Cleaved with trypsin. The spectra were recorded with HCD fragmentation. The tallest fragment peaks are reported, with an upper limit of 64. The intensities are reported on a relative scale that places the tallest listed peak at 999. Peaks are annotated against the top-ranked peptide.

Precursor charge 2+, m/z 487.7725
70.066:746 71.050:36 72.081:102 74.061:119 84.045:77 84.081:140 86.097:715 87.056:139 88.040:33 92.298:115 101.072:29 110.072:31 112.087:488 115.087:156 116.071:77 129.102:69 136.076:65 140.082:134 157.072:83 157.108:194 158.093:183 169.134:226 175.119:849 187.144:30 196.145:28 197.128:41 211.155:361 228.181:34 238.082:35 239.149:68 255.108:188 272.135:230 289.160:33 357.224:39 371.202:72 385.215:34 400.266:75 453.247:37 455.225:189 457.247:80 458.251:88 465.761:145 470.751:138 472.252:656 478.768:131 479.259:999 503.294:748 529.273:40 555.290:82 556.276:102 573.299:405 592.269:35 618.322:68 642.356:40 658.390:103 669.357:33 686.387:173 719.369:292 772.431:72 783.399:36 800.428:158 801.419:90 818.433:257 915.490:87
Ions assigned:
imm. V 72.081
imm. T 74.061
imm. L/I 86.097
imm. N 87.056
imm. D 88.040
imm. R-NH3 112.087
y1-H2O 157.108
y1-NH3 158.093
y1 175.119
a2 228.181
b2-NH3 239.149
y2-NH3 272.135
y2 289.160
b3 357.224
y3-NH3 385.215
b4-NH3 455.225
b4 472.252
precursor-H2O²⁺ 478.768
precursor-NH3²⁺ 479.259
y4 503.294
b5-H2O 555.290
b5-NH3 556.276
b5 573.299
y5 618.322
a6 658.390
b6-NH3 669.357
b6 686.387
y6 719.369
a7 772.431
b7-NH3 783.399
b7 800.428
y7-NH3 801.419
y7 818.433
Candidate: RVTDTLNR
Certainty: 99%
Bond coverage: 7 of 7 | Measured neutral mass: 973.530 Da | Order taken from the database: none